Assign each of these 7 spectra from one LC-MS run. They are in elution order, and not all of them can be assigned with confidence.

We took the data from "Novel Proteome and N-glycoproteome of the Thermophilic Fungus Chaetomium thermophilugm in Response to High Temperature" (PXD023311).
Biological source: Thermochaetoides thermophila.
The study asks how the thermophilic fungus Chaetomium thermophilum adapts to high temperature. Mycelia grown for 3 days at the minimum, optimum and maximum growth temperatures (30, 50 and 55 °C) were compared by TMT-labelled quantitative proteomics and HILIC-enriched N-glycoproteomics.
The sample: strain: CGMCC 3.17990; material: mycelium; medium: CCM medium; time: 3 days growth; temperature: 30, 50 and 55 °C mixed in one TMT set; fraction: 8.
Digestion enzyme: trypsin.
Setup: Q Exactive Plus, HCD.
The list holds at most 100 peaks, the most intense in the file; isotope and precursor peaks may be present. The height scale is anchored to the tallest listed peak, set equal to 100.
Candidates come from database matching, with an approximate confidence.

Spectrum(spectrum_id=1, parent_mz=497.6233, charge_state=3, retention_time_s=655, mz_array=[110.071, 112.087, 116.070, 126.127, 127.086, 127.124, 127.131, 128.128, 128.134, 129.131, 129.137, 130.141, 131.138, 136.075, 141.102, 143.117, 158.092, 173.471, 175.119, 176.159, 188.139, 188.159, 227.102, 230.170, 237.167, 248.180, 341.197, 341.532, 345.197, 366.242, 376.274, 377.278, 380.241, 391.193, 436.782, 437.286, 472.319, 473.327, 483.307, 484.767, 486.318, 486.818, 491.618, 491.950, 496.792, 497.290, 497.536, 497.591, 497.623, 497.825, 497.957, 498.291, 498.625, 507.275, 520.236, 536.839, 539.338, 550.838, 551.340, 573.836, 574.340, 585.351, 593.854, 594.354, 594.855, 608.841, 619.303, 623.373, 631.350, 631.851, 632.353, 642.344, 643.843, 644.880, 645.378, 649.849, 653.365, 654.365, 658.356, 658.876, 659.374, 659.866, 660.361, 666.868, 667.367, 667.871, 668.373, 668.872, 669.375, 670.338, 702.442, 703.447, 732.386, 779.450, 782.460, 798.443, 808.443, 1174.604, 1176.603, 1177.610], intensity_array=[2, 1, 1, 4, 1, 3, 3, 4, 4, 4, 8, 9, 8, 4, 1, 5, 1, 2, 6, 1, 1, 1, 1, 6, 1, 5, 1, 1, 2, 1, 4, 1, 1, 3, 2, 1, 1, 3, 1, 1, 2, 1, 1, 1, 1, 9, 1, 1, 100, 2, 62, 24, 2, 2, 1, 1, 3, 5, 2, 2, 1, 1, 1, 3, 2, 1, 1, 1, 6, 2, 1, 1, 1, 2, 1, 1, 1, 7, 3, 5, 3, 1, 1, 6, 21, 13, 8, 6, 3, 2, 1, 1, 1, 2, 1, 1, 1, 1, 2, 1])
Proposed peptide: (+229.16)-D(+57.02)K(+229.16)LVESER
Confidence in the match: fair
Lower-ranked matches: none close
Neutral mass: 1489.848 Da
Explained peaks:
imm R-NH3: 112.087
tag reporter: 126.127
tag reporter: 127.124
tag reporter: 127.131
tag reporter: 128.128
tag reporter: 128.134
tag reporter: 129.131
tag reporter: 129.137
tag reporter: 130.141
tag reporter: 131.138
y1-NH3: 158.092
y1: 175.119
whole tag: 230.170
b2^2: 380.241
y3: 391.193
b3^2: 436.782
b3^2 iso1: 437.286
b4^2: 486.318
b4^2 iso1: 486.818
precursor-H2O^3: 491.618
precursor-NH3^3: 491.950
precursor^3: 497.623
precursor^3 iso1: 497.957
precursor^3 iso2: 498.291
precursor^3 iso3: 498.625
y4: 520.236
b5^2: 550.838
b5^2 iso1: 551.340
b6-H2O^2: 585.351
b6^2: 594.354
b6^2 iso1: 594.855
y5: 619.303
b7^2: 658.876
b7^2 iso1: 659.374
y6: 732.386

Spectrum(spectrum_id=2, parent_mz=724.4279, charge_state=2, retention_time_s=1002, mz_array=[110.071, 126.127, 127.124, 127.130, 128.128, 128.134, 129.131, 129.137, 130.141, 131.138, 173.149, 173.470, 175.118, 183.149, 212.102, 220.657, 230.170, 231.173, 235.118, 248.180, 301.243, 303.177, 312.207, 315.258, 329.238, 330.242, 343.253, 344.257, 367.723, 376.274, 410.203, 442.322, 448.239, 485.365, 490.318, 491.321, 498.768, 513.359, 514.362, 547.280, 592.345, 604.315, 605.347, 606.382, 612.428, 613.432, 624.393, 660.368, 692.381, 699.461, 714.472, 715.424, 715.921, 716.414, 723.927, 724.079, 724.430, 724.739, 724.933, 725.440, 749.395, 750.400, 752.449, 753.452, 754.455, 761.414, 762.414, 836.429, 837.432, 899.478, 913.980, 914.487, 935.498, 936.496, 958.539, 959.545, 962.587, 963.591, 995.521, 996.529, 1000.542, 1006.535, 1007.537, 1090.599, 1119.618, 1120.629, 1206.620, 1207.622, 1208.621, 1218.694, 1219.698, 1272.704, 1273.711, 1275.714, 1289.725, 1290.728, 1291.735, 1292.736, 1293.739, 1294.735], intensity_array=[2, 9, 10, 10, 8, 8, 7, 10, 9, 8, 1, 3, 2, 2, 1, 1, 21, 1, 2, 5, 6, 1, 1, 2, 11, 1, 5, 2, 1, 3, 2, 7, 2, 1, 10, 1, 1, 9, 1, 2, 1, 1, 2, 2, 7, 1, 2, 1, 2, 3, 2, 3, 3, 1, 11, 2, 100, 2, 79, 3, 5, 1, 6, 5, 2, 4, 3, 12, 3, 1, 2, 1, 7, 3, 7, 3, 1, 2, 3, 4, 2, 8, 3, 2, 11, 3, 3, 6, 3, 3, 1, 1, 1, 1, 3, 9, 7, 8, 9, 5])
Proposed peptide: (+229.16)-VLAVSGSDNK(+229.16)
Confidence in the match: firm
Lower-ranked matches: none close
Molecular formula: C57[13C]8H112N14[15N]2O20
Source protein: Protein transport protein SEC13 (SEC13, G0SA60)
Neutral mass: 1446.841 Da
Cleavage: one end was not made by the enzyme
Explained peaks:
tag reporter: 126.127
tag reporter: 127.124
tag reporter: 127.130
tag reporter: 128.128
tag reporter: 128.134
tag reporter: 129.131
tag reporter: 129.137
tag reporter: 130.141
tag reporter: 131.138
whole tag: 230.170
whole tag iso1: 231.173
a1: 301.243
b1: 329.238
b1 iso1: 330.242
y1: 376.274
y6-NH3^2: 410.203
b2: 442.322
a3: 485.365
y2: 490.318
y2 iso1: 491.321
b3: 513.359
b3 iso1: 514.362
y3: 605.347
b4: 612.428
b4 iso1: 613.432
y4: 692.381
b5: 699.461
precursor-H2O^2: 715.424
precursor-NH3^2: 715.921
precursor^2: 724.430
precursor^2 iso1: 724.933
precursor^2 iso2: 725.440
y5: 749.395
y5 iso1: 750.400
y6: 836.429
y6 iso1: 837.432
y7: 935.498
y7 iso1: 936.496
b8: 958.539
b8 iso1: 959.545
y8: 1006.535
y8 iso1: 1007.537
y9: 1119.618
y9 iso1: 1120.629

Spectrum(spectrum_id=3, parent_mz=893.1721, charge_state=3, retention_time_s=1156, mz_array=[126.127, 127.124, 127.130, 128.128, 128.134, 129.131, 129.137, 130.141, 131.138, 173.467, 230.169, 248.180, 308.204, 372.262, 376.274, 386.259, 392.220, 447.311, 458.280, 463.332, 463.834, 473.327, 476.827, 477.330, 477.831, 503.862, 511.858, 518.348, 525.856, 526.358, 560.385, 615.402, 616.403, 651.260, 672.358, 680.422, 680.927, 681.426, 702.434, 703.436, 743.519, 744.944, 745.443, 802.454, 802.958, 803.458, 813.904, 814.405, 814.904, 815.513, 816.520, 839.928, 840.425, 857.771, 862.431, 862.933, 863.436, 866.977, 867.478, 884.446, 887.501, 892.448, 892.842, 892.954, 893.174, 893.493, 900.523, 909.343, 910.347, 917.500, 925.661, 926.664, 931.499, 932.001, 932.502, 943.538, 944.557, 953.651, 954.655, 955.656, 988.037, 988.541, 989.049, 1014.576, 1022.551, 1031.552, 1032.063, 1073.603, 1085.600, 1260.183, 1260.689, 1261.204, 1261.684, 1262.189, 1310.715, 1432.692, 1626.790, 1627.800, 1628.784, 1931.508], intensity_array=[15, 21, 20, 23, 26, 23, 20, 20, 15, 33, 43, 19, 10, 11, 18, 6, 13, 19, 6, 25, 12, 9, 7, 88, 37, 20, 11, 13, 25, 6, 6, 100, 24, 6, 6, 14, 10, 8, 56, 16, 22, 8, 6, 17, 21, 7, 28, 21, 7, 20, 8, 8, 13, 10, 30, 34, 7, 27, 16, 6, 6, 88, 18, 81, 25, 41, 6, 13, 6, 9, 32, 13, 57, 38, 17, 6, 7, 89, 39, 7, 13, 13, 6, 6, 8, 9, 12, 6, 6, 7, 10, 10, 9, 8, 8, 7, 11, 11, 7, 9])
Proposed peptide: (+229.16)-GVK(+229.16)PLPPPDEDEELSPAAK(+229.16) as its M+1 isotope
Confidence in the match: firm
Lower-ranked matches: none close
Molecular formula: C112[13C]12H201N24[15N]3O37
Source protein: RNA cytidine acetyltransferase (NAT10, G0S273)
Neutral mass: 2676.494 Da (M+1 peak)
Explained peaks:
tag reporter: 126.127
tag reporter: 127.124
tag reporter: 127.130
tag reporter: 128.128
tag reporter: 128.134
tag reporter: 129.131
tag reporter: 129.137
tag reporter: 130.141
tag reporter: 131.138
whole tag: 230.169
y4^2: 308.204
b3^2: 372.262
y1: 376.274
b2: 386.259
y2: 447.311
b5^2: 477.330
b5^2 iso1: 477.831
y3: 518.348
b6^2: 525.856
b6^2 iso1: 526.358
y4: 615.402
y4 iso1: 616.403
int(PPPDED): 651.260
b9^2: 680.422
b9^2 iso1: 680.927
b9^2 iso2: 681.426
y5: 702.434
y5 iso1: 703.436
b3: 743.519
b10^2: 744.944
b10^2 iso1: 745.443
b11^2: 802.454
b11^2 iso1: 802.958
b11^2 iso2: 803.458
y13^2: 813.904
y13^2 iso1: 814.405
y13^2 iso2: 814.904
y6: 815.513
y6 iso1: 816.520
y14^2: 862.431
y14^2 iso1: 862.933
y14^2 iso2: 863.436
b12^2: 866.977
b12^2 iso1: 867.478
precursor^3: 892.842
precursor^3 iso1: 893.174
a5: 925.661
a5 iso1: 926.664
b13^2: 931.499
b13^2 iso1: 932.001
b13^2 iso2: 932.502
y7: 944.557
b5: 953.651
b5 iso1: 954.655
b5 iso2: 955.656
b14^2: 988.037
b14^2 iso1: 988.541
b14^2 iso2: 989.049
b15-H2O^2: 1022.551
b15^2: 1031.552
y8: 1073.603
y11: 1432.692
y13: 1626.790
y13 iso1: 1627.800

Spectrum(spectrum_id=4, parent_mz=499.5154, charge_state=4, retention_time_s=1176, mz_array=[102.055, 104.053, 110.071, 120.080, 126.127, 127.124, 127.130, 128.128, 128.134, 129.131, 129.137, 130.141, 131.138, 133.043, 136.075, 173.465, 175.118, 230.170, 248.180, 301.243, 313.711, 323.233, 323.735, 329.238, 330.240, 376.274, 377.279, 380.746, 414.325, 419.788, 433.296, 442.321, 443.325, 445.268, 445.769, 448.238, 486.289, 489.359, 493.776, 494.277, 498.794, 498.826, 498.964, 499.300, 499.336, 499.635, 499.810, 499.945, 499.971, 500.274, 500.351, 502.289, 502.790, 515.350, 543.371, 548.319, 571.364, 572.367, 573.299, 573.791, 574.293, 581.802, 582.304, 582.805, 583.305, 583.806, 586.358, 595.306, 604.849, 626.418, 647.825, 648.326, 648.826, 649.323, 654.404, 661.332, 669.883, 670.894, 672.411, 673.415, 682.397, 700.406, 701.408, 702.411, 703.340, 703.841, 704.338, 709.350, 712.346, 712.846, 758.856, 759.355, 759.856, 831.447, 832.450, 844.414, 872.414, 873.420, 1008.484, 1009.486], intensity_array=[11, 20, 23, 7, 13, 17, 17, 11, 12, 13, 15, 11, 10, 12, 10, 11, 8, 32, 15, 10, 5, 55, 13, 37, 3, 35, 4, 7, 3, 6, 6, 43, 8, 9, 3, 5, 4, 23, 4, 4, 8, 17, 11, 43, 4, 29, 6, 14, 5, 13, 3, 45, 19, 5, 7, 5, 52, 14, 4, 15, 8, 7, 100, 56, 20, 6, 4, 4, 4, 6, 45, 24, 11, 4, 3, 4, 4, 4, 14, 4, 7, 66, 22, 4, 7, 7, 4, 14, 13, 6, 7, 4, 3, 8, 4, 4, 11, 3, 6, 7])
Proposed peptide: (+229.16)-VIEEMC(+57.02)NEDIRK(+229.16) as its M+1 isotope
Confidence in the match: firm
Lower-ranked matches: none close
Molecular formula: C78[13C]8H146N20[15N]2O27S2
Source protein: Alanine--tRNA ligase (ALA1, G0SF58)
Neutral mass: 1994.032 Da (M+1 peak)
Explained peaks:
imm E: 102.055
imm M: 104.053
tag reporter: 126.127
tag reporter: 127.124
tag reporter: 127.130
tag reporter: 128.128
tag reporter: 128.134
tag reporter: 129.131
tag reporter: 129.137
tag reporter: 130.141
tag reporter: 131.138
imm C(cam): 133.043
whole tag: 230.170
a1: 301.243
y3^2: 323.233
y3^2 iso1: 323.735
b1: 329.238
b1 iso1: 330.240
y1: 376.274
y1 iso1: 377.279
y4^2: 380.746
a2: 414.325
b2: 442.321
b2 iso1: 443.325
y5^2: 445.268
y5^2 iso1: 445.769
y6-NH3^2: 493.776
y6-NH3^2 iso1: 494.277
y6^2: 502.289
y6^2 iso1: 502.790
y2-NH3: 515.350
a3: 543.371
b3: 571.364
b3 iso1: 572.367
y7-H2O^2: 573.299
y7-NH3^2: 573.791
y7-NH3^2 iso1: 574.293
y7^2: 582.304
y7^2 iso1: 582.805
y7^2 iso2: 583.305
y7^2 iso3: 583.806
y8^2: 647.825
y8^2 iso1: 648.326
y8^2 iso2: 648.826
y8^2 iso3: 649.323
a4: 672.411
a4 iso1: 673.415
b4-H2O: 682.397
b4: 700.406
b4 iso1: 701.408
b4 iso2: 702.411
y9-H2O^2: 703.340
y9-H2O^2 iso1: 703.841
y9-H2O^2 iso2: 704.338
y9^2: 712.346
y9^2 iso1: 712.846
b5: 831.447
b5 iso1: 832.450

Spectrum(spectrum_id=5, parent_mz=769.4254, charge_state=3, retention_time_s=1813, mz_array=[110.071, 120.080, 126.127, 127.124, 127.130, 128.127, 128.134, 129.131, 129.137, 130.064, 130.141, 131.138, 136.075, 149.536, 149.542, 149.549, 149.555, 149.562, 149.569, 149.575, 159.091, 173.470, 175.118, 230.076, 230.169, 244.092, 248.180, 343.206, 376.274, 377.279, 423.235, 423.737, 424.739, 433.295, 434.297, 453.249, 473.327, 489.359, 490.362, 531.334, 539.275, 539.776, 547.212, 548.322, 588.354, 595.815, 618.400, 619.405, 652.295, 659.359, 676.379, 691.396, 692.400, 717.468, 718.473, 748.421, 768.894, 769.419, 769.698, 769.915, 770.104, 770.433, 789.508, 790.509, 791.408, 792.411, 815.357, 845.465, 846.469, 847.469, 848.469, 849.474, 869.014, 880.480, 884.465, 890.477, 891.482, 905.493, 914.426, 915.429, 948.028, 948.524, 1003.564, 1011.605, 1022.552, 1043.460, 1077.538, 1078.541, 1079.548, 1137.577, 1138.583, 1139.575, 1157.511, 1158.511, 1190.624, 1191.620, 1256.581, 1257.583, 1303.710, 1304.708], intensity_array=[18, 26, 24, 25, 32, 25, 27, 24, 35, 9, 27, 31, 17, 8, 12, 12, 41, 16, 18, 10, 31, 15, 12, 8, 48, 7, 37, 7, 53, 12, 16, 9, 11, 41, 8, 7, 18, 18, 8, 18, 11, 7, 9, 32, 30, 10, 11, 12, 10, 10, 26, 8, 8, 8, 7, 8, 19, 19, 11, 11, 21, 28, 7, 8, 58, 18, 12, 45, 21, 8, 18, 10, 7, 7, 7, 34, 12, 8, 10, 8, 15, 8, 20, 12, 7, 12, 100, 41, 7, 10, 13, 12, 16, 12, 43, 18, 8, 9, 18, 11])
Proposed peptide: (+229.16)-STLGPYGGDLLLVDQN(+0.98)GK(+229.16)
Confidence in the match: firm
Lower-ranked matches: none close
Molecular formula: C97[13C]8H170N22[15N]2O33
Source protein: T-complex protein 1 subunit eta (CTHT_0018870, G0S2X8)
Neutral mass: 2305.254 Da
Explained peaks:
tag reporter: 126.127
tag reporter: 127.124
tag reporter: 127.130
tag reporter: 128.127
tag reporter: 128.134
tag reporter: 129.131
tag reporter: 129.137
tag reporter: 130.141
tag reporter: 131.138
imm Y: 136.075
int(GGD): 230.076
whole tag: 230.169
y1: 376.274
y1 iso1: 377.279
y2: 433.295
y2 iso1: 434.297
b3: 531.334
y3: 548.322
b4: 588.354
y4-NH3: 659.359
y4: 676.379
precursor^3: 769.419
y5: 791.408
y5 iso1: 792.411
b6: 848.469
b6 iso1: 849.474
y6: 890.477
y6 iso1: 891.482
b7: 905.493
y7: 1003.564
b9: 1077.538
b9 iso1: 1078.541
b9 iso2: 1079.548
b10: 1190.624
b10 iso1: 1191.620
b11: 1303.710
b11 iso1: 1304.708

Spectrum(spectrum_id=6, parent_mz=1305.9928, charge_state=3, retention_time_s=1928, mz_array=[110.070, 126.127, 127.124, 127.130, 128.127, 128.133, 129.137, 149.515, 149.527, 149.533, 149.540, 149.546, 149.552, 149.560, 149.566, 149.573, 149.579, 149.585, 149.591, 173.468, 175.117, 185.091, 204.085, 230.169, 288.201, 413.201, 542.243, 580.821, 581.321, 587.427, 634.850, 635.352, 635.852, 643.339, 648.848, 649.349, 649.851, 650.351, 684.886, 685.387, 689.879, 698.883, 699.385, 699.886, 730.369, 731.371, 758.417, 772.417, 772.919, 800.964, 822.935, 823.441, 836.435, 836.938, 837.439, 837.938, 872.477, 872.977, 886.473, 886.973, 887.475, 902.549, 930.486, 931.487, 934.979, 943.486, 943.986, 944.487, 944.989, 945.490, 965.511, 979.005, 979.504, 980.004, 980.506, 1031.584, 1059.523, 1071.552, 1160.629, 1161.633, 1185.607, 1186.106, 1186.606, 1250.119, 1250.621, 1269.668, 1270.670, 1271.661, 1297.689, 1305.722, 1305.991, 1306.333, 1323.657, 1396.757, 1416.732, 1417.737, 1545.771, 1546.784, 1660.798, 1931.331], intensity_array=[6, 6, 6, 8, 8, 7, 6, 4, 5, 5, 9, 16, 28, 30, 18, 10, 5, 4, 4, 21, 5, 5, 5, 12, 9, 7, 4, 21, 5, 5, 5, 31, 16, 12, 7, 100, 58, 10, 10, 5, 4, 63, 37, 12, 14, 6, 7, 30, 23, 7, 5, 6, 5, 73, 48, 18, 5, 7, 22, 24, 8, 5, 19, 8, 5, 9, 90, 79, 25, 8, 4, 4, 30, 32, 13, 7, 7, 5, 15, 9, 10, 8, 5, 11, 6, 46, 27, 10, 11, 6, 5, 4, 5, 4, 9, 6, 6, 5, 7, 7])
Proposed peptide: (+229.16)-K(+229.16)WEEEHVFEVDAPSIDEFPLESISPEELR as its M+1 isotope
Confidence in the match: firm
Lower-ranked matches: none close
Molecular formula: C172[13C]8H270N38[15N]2O57
Source protein: leucine--tRNA ligase (CTHT_0015400, G0S1Z5)
Neutral mass: 3914.957 Da (M+1 peak)
Explained peaks:
imm H: 110.070
tag reporter: 126.127
tag reporter: 127.124
tag reporter: 127.130
tag reporter: 128.127
tag reporter: 128.133
tag reporter: 129.137
y1: 175.117
int(PS): 185.091
whole tag: 230.169
y2: 288.201
int(PSID): 413.201
int(PSIDE): 542.243
b5^2: 580.821
b5^2 iso1: 581.321
b1: 587.427
y5: 643.339
b6^2: 649.349
b6^2 iso1: 649.851
b6^2 iso2: 650.351
b7-H2O^2: 689.879
b7^2: 698.883
b7^2 iso1: 699.385
b7^2 iso2: 699.886
y6: 730.369
y6 iso1: 731.371
b8^2: 772.417
b8^2 iso1: 772.919
b9^2: 836.938
b9^2 iso1: 837.439
b9^2 iso2: 837.938
b10^2: 886.473
b10^2 iso1: 886.973
b10^2 iso2: 887.475
b3: 902.549
y8: 930.486
y8 iso1: 931.487
b11-H2O^2: 934.979
b11^2: 943.986
b11^2 iso1: 944.487
b11^2 iso2: 944.989
b11^2 iso3: 945.490
b12^2: 979.504
b12^2 iso1: 980.004
b12^2 iso2: 980.506
b4: 1031.584
y9: 1059.523
b14^2: 1071.552
b5: 1160.629
b5 iso1: 1161.633
b16^2: 1185.607
b16^2 iso1: 1186.106
b16^2 iso2: 1186.606
b17^2: 1250.119
b17^2 iso1: 1250.621
y11: 1269.668
y11 iso1: 1270.670
b6: 1297.689
b18^2: 1323.657
b7: 1396.757
y12: 1416.732
y12 iso1: 1417.737
y13: 1545.771
y13 iso1: 1546.784
y14: 1660.798

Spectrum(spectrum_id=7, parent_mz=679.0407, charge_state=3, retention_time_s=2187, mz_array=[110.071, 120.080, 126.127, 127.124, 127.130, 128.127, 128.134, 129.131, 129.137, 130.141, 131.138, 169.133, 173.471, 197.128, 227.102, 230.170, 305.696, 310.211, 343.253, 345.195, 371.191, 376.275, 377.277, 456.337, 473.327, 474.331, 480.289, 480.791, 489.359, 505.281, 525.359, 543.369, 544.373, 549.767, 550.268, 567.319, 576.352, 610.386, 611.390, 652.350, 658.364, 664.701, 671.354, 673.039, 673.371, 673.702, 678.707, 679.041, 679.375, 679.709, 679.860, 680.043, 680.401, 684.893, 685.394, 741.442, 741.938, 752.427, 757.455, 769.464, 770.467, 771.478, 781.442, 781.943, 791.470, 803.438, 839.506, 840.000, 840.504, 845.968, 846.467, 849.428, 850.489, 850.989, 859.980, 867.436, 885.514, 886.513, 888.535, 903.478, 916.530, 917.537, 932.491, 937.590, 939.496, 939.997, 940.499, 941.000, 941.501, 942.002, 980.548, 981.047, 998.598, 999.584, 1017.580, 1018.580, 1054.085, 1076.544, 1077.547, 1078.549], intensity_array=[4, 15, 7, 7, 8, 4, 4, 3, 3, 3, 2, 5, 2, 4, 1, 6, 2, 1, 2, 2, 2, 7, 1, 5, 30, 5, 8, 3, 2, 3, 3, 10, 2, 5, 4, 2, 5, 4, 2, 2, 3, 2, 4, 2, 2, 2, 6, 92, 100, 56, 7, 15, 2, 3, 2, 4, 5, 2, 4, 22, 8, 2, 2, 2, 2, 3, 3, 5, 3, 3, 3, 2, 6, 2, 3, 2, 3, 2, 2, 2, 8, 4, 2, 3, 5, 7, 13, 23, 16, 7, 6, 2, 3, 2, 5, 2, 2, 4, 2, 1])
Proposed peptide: (+229.16)-DEFQLVDIFTSLK(+229.16) with a sodium ion in place of a proton (+21.982 Da) (unlocalised)
Confidence in the match: tentative
Lower-ranked matches: none close
Neutral mass: 2034.100 Da
Explained peaks:
imm F: 120.080
tag reporter: 126.127
tag reporter: 127.124
tag reporter: 127.130
tag reporter: 128.127
tag reporter: 128.134
tag reporter: 129.131
tag reporter: 129.137
tag reporter: 130.141
tag reporter: 131.138
whole tag: 230.170
b1: 345.195
y1: 376.275
y1 iso1: 377.277
y2: 489.359
precursor-H2O^3: 673.039
precursor-H2O^3 iso1: 673.371
precursor-H2O^3 iso2: 673.702
precursor^3: 679.041
precursor^3 iso1: 679.375
precursor^3 iso2: 679.709
precursor^3 iso3: 680.043
y11^2: 781.442
y11^2 iso1: 781.943
y12^2: 845.968
y12^2 iso1: 846.467
y6: 937.590